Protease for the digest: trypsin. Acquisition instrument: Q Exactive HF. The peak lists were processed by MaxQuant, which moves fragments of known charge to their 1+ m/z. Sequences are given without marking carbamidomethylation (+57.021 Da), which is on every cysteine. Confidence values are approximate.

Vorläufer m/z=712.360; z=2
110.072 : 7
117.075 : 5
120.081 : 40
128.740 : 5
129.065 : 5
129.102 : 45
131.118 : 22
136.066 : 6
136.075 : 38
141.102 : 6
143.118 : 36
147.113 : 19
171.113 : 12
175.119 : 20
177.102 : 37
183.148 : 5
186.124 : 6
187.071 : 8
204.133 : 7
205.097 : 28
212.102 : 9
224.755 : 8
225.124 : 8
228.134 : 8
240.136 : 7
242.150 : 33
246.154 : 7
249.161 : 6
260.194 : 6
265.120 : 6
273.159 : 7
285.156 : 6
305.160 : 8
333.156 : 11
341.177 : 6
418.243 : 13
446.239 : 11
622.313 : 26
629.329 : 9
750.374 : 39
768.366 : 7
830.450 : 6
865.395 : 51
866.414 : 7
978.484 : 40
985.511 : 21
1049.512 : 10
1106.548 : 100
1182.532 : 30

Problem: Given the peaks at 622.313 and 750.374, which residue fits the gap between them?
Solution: The gap comes to 128.061. The residue that fits is glutamine (Q), residue mass 128.059.

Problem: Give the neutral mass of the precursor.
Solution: 1422.705 Da, where the mass equals 2 times (m/z − 1.00728).

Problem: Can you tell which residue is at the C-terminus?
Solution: Arginine (R).

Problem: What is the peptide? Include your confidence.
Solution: GFIGAIDQGTTSTR
ID confidence: 0.99

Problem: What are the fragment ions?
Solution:
mz,ion
120.081,imm F
129.065,int GA
143.118,int IG-CO
171.113,int IG
175.119,y1
177.102,a2
205.097,b2
242.150,int IGA
418.243,a5
446.239,b5
622.313,y6
750.374,y7
865.395,y8
978.484,y9
1049.512,y10
1106.548,y11

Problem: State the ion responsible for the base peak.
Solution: m/z 1106.548 corresponds to y11, i.e. the last 11 residues (GAIDQGTTSTR), charge 1+.

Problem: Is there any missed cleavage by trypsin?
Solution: Count: 0.